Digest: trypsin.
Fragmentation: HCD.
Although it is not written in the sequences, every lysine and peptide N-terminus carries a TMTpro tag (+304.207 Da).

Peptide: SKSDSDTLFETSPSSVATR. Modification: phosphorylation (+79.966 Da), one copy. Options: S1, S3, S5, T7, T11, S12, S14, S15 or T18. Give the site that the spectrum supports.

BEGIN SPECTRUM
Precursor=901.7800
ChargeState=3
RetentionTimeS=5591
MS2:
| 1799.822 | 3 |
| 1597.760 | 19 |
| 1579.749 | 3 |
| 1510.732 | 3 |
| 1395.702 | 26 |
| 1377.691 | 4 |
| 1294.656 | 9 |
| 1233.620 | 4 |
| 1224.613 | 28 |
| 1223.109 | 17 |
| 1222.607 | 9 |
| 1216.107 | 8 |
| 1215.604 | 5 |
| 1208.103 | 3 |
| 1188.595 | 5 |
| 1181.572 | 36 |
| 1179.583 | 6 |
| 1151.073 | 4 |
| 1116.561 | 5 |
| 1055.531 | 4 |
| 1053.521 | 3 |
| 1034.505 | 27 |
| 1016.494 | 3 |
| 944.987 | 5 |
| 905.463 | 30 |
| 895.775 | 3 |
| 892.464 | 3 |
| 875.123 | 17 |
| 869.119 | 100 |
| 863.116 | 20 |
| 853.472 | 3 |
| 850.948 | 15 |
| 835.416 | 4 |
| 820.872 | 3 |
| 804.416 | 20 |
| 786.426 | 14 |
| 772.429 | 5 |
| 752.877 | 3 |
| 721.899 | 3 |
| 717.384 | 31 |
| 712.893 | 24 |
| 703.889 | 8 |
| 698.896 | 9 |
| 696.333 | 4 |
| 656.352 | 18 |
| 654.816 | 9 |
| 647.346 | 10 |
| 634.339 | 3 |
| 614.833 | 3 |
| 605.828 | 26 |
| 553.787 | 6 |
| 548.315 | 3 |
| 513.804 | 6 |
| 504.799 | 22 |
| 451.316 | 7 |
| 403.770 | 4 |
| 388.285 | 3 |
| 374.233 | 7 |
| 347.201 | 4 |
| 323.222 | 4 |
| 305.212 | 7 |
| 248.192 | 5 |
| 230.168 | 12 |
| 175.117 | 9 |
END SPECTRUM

Modification site S1, peptide S(ph)KSDSDTLFETSPSSVATR. A modification at S1 accounts for y18++ at 1116.561 and y17 at 1799.822, whereas one at S3 does not. b4++ at 553.787, y18++ at 1116.561 and y15 at 1597.760 will fit S1 but will not fit S5. b6++ at 654.816, y13 at 1395.702 and y15 at 1597.760: consistent with S1, not with T7.

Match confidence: firm
Fragment annotation: y1 175.117 | cleaved tag 305.212 | y3 347.201 | b2-H3PO4++ 403.770 | b4-H3PO4++ 504.799 | b5-H3PO4++ 548.315 | b4++ 553.787 | b6-H3PO4++ 605.828 | b6++ 654.816 | b7-H3PO4++ 656.352 | b7-H2O++ 696.333 | b8-H3PO4++ 712.893 | y7 717.384 | b8-H2O++ 752.877 | b9-H3PO4++ 786.426 | y8 804.416 | b9++ 835.416 | b10-H3PO4++ 850.948 | prec-H3PO4+++ 869.119 | prec-H2O+++ 895.775 | y9 905.463 | b12-H3PO4++ 944.987 | y10-H2O 1016.494 | y10 1034.505 | y18++ 1116.561 | y11 1181.572 | y12 1294.656 | y13-H2O 1377.691 | y13 1395.702 | y14 1510.732 | y15-H2O 1579.749 | y15 1597.760 | y17 1799.822